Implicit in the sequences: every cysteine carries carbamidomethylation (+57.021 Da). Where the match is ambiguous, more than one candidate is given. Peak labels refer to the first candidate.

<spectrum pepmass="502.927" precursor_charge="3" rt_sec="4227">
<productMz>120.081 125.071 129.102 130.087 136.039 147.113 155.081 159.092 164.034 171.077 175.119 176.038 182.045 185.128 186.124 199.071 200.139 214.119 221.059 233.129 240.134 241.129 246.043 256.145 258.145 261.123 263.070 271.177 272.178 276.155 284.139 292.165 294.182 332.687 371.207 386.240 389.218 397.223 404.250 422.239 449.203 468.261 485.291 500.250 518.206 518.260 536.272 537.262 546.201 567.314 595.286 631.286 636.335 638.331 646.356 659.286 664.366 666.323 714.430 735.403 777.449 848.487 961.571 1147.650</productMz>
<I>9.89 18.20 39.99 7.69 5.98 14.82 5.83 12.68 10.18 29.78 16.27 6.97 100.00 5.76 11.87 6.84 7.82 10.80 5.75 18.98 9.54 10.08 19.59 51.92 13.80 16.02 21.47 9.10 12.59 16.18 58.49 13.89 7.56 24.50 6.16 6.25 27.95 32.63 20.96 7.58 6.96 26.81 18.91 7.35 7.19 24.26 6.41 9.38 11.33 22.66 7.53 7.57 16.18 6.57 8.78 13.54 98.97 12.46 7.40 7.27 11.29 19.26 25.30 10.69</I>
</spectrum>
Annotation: y1-H2O = 129.102; y1-NH3 = 130.087; y1 = 147.113; immonium W = 159.092; b2-CH4SO = 199.071; y2-H2O = 258.145; b2 = 263.070; y2 = 276.155; y5^2 = 332.687; internal-WLA = 371.207; y3-H2O = 386.240; internal-PYK = 389.218; internal-PWL = 397.223; y3 = 404.250; internal-PWLA = 468.261; a4 = 518.206; internal-PYKE = 518.260; b4 = 546.201; y4 = 567.314; b5-CH4SO = 595.286; a5 = 631.286; y5-H2O = 646.356; b5 = 659.286; y5 = 664.366; b6-CH4SO = 666.323; y6 = 777.449; y7 = 848.487; y8 = 961.571; y9 = 1147.650
Proposed peptide: DM(ox)PWLALPYKEK, probability 99%
Modifications: oxidation on M2
Molecular formula: C71H107N15O19S
Calculated mass: 1505.7588 Da
Share of listed intensity explained: 50%
From protein: Nucleoredoxin (NXN, Q6DKJ4)
Residues: 106-117
Neutral mass: 1505.759 Da
Stretches of unproven order: D1-M2

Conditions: The origin of the sample is Homo sapiens. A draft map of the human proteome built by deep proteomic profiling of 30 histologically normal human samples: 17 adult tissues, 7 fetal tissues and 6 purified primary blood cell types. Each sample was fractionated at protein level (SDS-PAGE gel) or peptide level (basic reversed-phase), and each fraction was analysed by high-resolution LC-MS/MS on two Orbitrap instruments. Experimental condition: clinical group: histologically normal; time: fetal; material: heart; extract: basic reversed-phase peptide fractionation; method: basic reversed-phase fractionation, LTQ Orbitrap Elite; fraction: 18. The digestion used trypsin. Tandem mass spectra were obtained by HCD.